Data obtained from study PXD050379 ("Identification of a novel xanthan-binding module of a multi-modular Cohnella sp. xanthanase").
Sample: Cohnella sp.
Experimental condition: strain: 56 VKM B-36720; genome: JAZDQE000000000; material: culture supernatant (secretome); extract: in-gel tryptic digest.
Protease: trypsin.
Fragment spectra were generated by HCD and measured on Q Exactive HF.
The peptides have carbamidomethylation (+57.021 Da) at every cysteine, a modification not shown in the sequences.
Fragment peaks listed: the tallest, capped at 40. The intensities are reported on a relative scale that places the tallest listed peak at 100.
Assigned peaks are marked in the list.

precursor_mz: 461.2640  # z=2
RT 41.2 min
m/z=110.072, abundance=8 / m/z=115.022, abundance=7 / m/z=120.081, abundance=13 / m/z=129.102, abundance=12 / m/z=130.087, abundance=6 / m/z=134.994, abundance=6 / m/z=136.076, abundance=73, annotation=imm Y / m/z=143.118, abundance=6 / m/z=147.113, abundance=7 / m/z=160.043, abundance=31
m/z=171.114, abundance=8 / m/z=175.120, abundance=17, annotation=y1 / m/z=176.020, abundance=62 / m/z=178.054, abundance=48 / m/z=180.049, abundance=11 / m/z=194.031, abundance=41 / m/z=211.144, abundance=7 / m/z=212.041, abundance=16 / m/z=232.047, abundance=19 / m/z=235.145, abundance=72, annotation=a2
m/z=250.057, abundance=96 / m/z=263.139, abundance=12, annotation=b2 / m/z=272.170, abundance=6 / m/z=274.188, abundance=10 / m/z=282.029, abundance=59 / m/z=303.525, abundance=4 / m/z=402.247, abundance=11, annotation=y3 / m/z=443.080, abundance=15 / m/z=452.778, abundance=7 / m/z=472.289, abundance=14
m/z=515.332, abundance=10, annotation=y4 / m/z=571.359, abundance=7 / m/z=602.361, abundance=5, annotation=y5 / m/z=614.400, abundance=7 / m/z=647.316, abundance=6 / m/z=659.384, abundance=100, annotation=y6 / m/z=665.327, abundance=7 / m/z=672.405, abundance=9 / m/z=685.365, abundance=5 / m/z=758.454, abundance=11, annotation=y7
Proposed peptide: YVGSLLNR [firm]
Mods: none
Formula: C41H68N12O12
Calculated monoisotopic mass: 920.5080 Da
Matched intensity: 36%
Cleavages seen: 6 of 7
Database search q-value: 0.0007
Measured neutral mass: 920.513 Da